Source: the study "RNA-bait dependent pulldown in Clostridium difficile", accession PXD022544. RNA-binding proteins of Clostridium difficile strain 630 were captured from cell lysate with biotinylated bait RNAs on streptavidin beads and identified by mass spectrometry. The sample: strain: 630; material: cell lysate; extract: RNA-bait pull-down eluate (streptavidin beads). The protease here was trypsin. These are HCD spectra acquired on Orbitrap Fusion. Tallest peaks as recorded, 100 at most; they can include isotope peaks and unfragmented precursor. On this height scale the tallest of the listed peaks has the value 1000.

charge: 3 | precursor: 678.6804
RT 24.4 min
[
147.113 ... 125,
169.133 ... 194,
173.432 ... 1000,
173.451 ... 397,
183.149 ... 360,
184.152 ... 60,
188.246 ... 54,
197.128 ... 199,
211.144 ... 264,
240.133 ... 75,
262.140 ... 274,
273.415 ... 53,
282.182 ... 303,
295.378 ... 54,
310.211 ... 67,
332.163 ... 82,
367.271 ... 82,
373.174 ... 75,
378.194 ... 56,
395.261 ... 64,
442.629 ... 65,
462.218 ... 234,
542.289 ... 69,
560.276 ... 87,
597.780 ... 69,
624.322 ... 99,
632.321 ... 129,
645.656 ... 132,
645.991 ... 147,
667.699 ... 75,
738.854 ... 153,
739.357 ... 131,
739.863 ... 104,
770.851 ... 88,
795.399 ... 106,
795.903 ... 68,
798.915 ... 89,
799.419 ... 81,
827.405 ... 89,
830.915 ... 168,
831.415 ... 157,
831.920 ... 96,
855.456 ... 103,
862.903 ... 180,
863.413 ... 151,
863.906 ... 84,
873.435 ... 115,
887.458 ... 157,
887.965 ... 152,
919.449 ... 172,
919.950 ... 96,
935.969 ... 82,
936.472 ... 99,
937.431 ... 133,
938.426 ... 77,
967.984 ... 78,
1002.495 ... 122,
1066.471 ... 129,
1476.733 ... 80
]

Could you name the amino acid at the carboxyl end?
That is lysine (K).

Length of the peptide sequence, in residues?
It has 19 residues.

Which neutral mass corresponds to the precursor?
2033.019 Da [(m/z − 1.00728) × 3].

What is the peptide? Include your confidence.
{"VPLAIM[Oxidation]AQKETGM[Oxidation]GIAEDK": "99%"}

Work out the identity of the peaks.
y1 = 147.113, a2 = 169.133, b2 = 197.128, y2 = 262.140, internal PLA = 282.182, b3 = 310.211, internal AIM[Oxidation] = 332.163, y3-H2O = 373.174, y4 = 462.218, y11²⁺ = 597.780, y6 = 632.321, y18³⁺ = 645.656, y18³⁺ isotope = 645.991, y14-CH4SO²⁺ = 738.854, y14-CH4SO²⁺ isotope = 739.357, y14-CH4SO²⁺ 2nd isotope = 739.863, y14²⁺ = 770.851, y15-CH4SO²⁺ = 795.399, y15-CH4SO²⁺ isotope = 795.903, y15²⁺ = 827.405, y16-CH4SO²⁺ = 830.915, y16-CH4SO²⁺ isotope = 831.415, y16-CH4SO²⁺ 2nd isotope = 831.920, y16²⁺ = 862.903, y16²⁺ isotope = 863.413, y9-CH4SO = 873.435, y17-CH4SO²⁺ = 887.458, y17-CH4SO²⁺ isotope = 887.965, y17²⁺ = 919.449, y17²⁺ isotope = 919.950, y9 = 937.431, y18²⁺ = 967.984, y10 = 1066.471